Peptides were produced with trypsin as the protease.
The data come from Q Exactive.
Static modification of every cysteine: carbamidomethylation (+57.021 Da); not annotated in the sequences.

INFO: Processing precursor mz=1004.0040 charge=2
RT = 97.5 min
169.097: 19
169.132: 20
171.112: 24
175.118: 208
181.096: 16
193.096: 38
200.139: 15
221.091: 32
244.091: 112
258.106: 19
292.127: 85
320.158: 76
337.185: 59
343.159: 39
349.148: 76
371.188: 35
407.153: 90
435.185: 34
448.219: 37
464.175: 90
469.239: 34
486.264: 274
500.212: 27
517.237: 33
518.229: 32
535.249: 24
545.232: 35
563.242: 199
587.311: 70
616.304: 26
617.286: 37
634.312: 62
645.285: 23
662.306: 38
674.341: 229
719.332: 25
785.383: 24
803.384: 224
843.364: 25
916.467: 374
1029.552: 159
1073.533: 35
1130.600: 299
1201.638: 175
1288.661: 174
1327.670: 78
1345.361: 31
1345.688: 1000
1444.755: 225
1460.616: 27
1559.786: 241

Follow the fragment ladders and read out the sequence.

For the precursor at m/z 1004.0040 in charge state 2+, the neutral mass is 2005.993 Da.

From the C-terminus, the y series, with water plus one proton (19.018) as its origin:
y1 175.118: +156.100 = R
y 486.264: +311.146 = an unread stretch
y 587.311: +101.047 = T
y 674.341: +87.030 = S
y 803.384: +129.043 = E
y 916.467: +113.083 = L/I
y 1029.552: +113.085 = L/I
y 1130.600: +101.048 = T
y 1201.638: +71.038 = A
y 1288.661: +87.023 = S
y 1345.688: +57.027 = G
y 1444.755: +99.067 = V
y 1559.786: +115.031 = D
Remainder from the last y ion to MH+: 447.21 = an unread stretch

With a proton (1.007) as the starting point, the b ladder from the N-terminus reads:
b 320.158: +319.151 = possibly R + Y
b 448.219: +128.061 = Q
b 563.242: +115.023 = D
b 662.306: +99.064 = V
b 719.332: +57.026 = G

So far the sequence reads [319.151]QDVGSATLLEST[311.146]R, with masses in place of the unread parts. Leu and Ile weigh the same, so both are written L.

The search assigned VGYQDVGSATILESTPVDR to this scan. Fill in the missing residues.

Gap 319.151 -> VGY (319.153)
Gap 311.146 -> PVD (311.148)
The whole peptide comes to 2005.996 Da, against 2005.993 measured.

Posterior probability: 0.99
Peak assignments: 175.118: y1, 193.096: int GY-CO, 221.091: int GY, 244.091: int QD, 292.127: int YQ, 320.158: b3, 343.159: int QDV, 349.148: int GYQ, 407.153: int YQD, 448.219: b4, 464.175: int GYQD, 469.239: y4-NH3, 486.264: y4, 535.249: a5, 545.232: b5-H2O, 563.242: b5, 587.311: y5, 634.312: a6, 645.285: b6-NH3, 662.306: b6, 674.341: y6, 719.332: b7, 803.384: y7, 916.467: y8, 1029.552: y9, 1130.600: y10, 1201.638: y11, 1288.661: y12, 1327.670: y13-H2O, 1345.688: y13, 1444.755: y14, 1559.786: y15